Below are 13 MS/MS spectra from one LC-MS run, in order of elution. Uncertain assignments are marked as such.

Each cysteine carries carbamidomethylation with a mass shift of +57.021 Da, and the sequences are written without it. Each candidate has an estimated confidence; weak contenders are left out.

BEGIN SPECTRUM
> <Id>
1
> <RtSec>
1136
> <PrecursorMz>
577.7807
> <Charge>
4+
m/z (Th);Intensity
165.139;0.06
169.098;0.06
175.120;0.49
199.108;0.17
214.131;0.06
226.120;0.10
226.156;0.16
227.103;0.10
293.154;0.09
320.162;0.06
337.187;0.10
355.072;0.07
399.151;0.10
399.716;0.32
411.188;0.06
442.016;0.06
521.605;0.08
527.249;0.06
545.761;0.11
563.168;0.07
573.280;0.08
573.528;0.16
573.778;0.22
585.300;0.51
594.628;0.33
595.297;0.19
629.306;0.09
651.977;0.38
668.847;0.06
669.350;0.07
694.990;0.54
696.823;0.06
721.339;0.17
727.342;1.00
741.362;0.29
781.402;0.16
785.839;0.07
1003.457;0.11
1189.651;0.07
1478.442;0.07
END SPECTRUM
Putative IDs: {"KPEGDGSRPQGSQGEGRPPTDR": "fairly confident"}
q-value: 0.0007 | Protein's organism: Sparus aurata | Observed mass: 2307.094 Da | Order taken from the database: G4-D5, G6-R8, P9-E15, G16-R17, P18-D21
Explained peaks:
175.120 → y1
585.300 → y5
293.154 → y5^2+
399.716 → y7^2+
741.362 → y14^2+
594.628 → y17^3+
651.977 → y19^3+
694.990 → y20^3+
727.342 → y21^3+
545.761 → y21^4+
226.156 → b2
527.249 → b5
781.402 → y7-NH3
337.187 → b3-H2O
169.098 → b3-H2O^2+
573.280 → precursor-H2O^4+
573.528 → precursor-NH3^4+
199.108 → int PT
214.131 → int GR
226.120 → int PQ
227.103 → int PE
399.151 → int PEGD
411.188 → int PPTD
573.778 → precursor-NH3^4+ 13C

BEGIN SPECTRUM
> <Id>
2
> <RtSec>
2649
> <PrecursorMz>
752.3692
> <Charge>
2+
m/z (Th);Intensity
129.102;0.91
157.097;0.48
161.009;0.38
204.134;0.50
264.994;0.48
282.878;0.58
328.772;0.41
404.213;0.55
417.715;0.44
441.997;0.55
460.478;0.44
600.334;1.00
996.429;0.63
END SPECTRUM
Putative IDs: {"GVTCVCQVPVAEGK": "fairly confident"}
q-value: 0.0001 | Protein's organism: Sparus aurata | Observed mass: 1502.724 Da | Order taken from the database: G1-V2, T3-V8, P9-V10, A11-E12, G13-K14
Explained peaks:
204.134 → y2
404.213 → y4
600.334 → y6
157.097 → b2
129.102 → a2

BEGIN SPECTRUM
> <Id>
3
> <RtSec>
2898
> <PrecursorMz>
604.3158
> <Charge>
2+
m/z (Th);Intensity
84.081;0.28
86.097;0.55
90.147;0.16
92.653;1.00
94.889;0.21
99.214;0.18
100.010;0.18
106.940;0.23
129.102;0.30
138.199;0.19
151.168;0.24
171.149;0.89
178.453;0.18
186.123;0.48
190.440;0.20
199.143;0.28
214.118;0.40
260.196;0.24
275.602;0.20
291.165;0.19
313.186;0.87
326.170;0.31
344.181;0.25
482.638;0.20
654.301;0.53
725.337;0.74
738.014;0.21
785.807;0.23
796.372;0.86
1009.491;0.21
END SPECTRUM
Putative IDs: {"VVNVAAGVCYR": "confident"}
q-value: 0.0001 | Protein's organism: Sparus aurata | Observed mass: 1206.617 Da | Order taken from the database: G7-R11
Explained peaks:
654.301 → y5
725.337 → y6
796.372 → y7
1009.491 → y9
199.143 → b2
313.186 → b3
171.149 → a2

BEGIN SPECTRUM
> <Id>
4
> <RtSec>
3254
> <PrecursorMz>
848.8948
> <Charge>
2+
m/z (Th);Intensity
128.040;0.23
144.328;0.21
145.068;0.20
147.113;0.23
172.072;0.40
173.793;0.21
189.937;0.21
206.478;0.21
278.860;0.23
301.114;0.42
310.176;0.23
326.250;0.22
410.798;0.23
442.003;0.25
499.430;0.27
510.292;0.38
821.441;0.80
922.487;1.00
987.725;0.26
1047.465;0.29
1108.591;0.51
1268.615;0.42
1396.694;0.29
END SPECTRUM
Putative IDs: {"NGEQCSVTPDVTVYK": "confident"}
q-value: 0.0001 | Observed mass: 1695.775 Da | Order taken from the database: N1-G2, S6-V7, P9-V11, T12-V13
Explained peaks:
147.113 → y1
310.176 → y2
510.292 → y4
821.441 → y7
922.487 → y8
1108.591 → y10
1268.615 → y11
172.072 → b2
301.114 → b3

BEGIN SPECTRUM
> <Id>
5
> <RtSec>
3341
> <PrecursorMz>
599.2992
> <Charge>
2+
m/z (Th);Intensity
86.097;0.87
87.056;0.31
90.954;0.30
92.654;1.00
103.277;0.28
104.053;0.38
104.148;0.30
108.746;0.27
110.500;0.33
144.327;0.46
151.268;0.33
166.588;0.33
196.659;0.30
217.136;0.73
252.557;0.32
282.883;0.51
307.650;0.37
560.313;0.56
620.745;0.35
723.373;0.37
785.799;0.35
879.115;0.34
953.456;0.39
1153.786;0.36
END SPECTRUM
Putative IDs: {"MLTEYIGSQR": "fairly confident"}
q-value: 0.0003 | Protein's organism: Sparus aurata | Observed mass: 1196.584 Da | Order taken from the database: M1-L2, T3-E4, I6-R10
Explained peaks:
560.313 → y5
723.373 → y6
953.456 → y8
217.136 → a2
86.097 → Imm-L/I
104.053 → Imm-M

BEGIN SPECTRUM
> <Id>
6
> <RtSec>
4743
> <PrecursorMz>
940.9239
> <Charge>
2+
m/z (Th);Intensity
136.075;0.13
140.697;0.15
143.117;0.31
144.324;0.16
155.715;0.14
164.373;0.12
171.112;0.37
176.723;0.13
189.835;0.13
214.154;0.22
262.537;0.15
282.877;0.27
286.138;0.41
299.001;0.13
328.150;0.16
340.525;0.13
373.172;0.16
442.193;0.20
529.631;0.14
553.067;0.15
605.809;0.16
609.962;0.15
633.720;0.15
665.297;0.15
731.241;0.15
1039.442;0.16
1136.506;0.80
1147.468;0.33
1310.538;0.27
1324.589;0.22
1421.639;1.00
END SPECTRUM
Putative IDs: {"AVDSSPSTPSMNSYFYK": "fairly confident"}
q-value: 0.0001 | Protein's organism: Sparus aurata | Observed mass: 1879.833 Da | Order taken from the database: A1-V2, S7-T8, P9-K17
Explained peaks:
1136.506 → y9
1324.589 → y11
1421.639 → y12
171.112 → b2
286.138 → b3
373.172 → b4
442.193 → b5-H2O
143.117 → a2
136.075 → Imm-Y

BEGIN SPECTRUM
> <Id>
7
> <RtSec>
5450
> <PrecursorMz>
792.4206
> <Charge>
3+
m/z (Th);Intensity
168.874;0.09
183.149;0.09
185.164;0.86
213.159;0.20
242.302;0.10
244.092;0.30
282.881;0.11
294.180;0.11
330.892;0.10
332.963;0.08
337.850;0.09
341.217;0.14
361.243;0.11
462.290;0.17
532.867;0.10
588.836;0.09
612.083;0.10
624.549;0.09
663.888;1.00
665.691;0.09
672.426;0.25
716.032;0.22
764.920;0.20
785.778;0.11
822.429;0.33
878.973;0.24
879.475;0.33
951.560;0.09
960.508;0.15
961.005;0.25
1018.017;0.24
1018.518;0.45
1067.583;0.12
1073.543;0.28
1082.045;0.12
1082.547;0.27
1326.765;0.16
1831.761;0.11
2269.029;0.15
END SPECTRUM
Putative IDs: {"IVQDYLDSDPSGRSGIPITTIK": "fairly confident"}
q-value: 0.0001 | Protein's organism: Sparus aurata | Observed mass: 2374.240 Da | Order taken from the database: I1-V2, S8-D9, P10-I16, P17-I18, T20-K22
Explained peaks:
361.243 → y3
462.290 → y4
672.426 → y6
1326.765 → y13
663.888 → y13^2+
764.920 → y15^2+
822.429 → y16^2+
878.973 → y17^2+
960.508 → y18^2+
1018.017 → y19^2+
1082.045 → y20^2+
213.159 → b2
341.217 → b3
185.164 → a2
244.092 → int QD
879.475 → y17^2+ 13C
961.005 → y18^2+ 13C
1018.518 → y19^2+ 13C
1082.547 → y20^2+ 13C

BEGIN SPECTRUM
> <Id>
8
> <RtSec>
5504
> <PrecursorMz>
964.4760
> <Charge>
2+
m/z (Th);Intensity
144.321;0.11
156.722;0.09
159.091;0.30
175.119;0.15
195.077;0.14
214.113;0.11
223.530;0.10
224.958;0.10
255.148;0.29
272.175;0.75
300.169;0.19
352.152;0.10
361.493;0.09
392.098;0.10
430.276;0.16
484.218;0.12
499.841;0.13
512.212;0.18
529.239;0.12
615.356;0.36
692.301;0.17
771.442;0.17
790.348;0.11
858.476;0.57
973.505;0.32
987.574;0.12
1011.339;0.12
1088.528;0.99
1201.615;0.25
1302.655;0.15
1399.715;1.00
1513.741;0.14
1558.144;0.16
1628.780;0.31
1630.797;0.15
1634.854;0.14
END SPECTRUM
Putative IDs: {"WIDNPTIDDSGVGQAAIR": "confident"}
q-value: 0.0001 | Protein's organism: Sparus aurata | Observed mass: 1926.937 Da | Order taken from the database: W1-I2, D3-N4, G11-V12, G13-Q14, A15-I17
Explained peaks:
175.119 → y1
430.276 → y4
615.356 → y6
771.442 → y8
858.476 → y9
973.505 → y10
1088.528 → y11
1201.615 → y12
1302.655 → y13
1399.715 → y14
1628.780 → y16
300.169 → b2
529.239 → b4
512.212 → b4-NH3
272.175 → a2
159.091 → Imm-W

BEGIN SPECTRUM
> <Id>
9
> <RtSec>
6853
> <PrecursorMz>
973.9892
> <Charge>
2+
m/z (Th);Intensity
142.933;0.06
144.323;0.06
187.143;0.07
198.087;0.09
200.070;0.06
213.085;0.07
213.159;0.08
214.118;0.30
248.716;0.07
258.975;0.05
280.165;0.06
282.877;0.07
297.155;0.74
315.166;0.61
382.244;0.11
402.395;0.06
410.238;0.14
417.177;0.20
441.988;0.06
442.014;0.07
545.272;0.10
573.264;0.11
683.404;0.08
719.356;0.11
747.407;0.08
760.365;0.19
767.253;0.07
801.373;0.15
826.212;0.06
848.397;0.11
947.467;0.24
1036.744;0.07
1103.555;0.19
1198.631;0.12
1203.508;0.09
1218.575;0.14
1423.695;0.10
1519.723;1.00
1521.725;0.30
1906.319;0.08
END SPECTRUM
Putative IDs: {"VNTIPGFDGVVETADDAVK": "fairly confident"}
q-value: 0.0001 | Protein's organism: Sparus aurata | Observed mass: 1945.964 Da | Order taken from the database: V1-N2, P5-F7, G9-V10, T13-K19
Explained peaks:
719.356 → y7
848.397 → y8
947.467 → y9
1103.555 → y11
1218.575 → y12
1519.723 → y15
760.365 → y15^2+
214.118 → b2
315.166 → b3
297.155 → b3-H2O
410.238 → b4-H2O
417.177 → int PGFD
573.264 → int PGFDGV

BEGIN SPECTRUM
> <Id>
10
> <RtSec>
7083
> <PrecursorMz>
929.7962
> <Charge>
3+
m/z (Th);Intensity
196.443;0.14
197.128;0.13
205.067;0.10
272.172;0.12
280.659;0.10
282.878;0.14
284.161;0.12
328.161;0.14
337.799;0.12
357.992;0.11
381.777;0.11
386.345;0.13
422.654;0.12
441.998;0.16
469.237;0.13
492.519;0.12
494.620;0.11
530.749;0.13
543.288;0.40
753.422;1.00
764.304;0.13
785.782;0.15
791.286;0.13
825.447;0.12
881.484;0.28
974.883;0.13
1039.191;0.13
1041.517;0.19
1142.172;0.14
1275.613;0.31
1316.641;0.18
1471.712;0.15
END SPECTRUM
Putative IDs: {"AAANPSSGLSPLYSPVSFCGAPLGPNQK": "fairly confident"}
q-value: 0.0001 | Protein's organism: Sparus aurata | Observed mass: 2786.367 Da | Order taken from the database: A1-N4, P5-S14, P15-V16, S17-F18, G20-A21, P22-L23, G24-K28
Explained peaks:
543.288 → y5
753.422 → y7
881.484 → y9
1041.517 → y10
1275.613 → y12
1471.712 → y14
328.161 → b4
1316.641 → b14
469.237 → y4-NH3
197.128 → int PV
284.161 → int SPV

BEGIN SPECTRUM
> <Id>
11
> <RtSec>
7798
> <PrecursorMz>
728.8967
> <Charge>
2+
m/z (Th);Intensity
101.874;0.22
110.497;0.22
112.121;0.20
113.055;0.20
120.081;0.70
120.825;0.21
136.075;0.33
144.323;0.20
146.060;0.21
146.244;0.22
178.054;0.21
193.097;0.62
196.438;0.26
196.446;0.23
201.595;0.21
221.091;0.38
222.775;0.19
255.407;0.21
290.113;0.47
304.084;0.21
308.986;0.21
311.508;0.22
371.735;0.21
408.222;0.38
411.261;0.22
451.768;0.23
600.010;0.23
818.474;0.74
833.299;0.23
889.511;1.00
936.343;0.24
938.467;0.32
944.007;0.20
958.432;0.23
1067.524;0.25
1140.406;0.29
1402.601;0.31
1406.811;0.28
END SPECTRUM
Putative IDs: {"GYSFIAPSILFNK": "fairly confident"}
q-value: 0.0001 | Protein's organism: Sparus aurata | Observed mass: 1455.779 Da | Order taken from the database: G1-Y2, S3-I5, P7-L10, F11-K13
Explained peaks:
408.222 → y3
818.474 → y7
889.511 → y8
221.091 → b2
290.113 → b3-H2O
193.097 → a2
411.261 → int PSIL
120.081 → Imm-F
136.075 → Imm-Y

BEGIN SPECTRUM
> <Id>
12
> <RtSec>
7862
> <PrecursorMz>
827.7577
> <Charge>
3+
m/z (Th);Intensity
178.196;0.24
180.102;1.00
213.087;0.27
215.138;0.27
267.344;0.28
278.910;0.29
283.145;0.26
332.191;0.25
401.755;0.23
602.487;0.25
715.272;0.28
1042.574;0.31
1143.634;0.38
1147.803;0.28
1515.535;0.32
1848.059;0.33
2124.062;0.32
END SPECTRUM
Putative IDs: {"LM[Oxidation]PYTETSTGQLTQDLQLLANK": "tentative"}
Observed mass: 2480.251 Da
Explained peaks:
332.191 → y3
1042.574 → y9
1143.634 → y10
2124.062 → y19

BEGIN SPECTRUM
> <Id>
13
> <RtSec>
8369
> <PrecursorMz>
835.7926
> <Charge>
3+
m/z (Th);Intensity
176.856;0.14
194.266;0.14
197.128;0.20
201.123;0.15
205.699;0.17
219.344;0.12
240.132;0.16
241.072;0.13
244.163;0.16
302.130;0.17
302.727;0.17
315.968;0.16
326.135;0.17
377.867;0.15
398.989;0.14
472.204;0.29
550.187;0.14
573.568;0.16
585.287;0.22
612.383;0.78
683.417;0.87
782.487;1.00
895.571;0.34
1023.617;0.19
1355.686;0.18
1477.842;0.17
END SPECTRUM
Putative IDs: {"DLENLAGPVNLSTSAQLVAPAAVVR": "fairly confident"}
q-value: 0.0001 | Protein's organism: Sparus aurata | Observed mass: 2504.356 Da | Order taken from the database: D1-N4, A6-Q16, P20-R25
Explained peaks:
612.383 → y6
683.417 → y7
782.487 → y8
895.571 → y9
472.204 → b4
585.287 → b5
201.123 → a2
197.128 → int PV
240.132 → int APA

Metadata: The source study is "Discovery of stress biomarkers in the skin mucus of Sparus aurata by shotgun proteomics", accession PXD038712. The sample is from Sparus aurata. Experimental condition: material: skin mucus; treatment: hypoxia. Proteins were proteolysed with trypsin. Instrument = Q Exactive.